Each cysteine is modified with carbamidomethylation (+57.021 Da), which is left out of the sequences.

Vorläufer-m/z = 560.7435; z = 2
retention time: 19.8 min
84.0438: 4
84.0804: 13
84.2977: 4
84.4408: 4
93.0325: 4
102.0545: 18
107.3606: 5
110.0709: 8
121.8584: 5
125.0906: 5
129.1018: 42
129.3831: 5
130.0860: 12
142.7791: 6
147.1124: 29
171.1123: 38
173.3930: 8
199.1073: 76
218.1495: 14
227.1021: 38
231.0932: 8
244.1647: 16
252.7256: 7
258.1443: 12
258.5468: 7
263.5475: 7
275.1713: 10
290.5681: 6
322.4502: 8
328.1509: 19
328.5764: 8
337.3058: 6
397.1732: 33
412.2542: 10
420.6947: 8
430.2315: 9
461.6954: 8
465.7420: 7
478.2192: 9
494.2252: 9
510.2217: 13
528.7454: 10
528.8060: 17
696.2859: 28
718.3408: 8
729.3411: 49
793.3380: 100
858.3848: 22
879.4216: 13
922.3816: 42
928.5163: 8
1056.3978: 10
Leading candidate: not identified

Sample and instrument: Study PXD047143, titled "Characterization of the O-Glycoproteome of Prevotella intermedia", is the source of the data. The sample was sourced from Prevotella intermedia ATCC 25611 = DSM 20706. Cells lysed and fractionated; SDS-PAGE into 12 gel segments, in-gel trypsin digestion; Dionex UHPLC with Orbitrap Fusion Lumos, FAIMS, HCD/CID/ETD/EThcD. The sample: strain: ATCC 25611. Proteolytic enzyme: trypsin. Instrument = Orbitrap Fusion Lumos.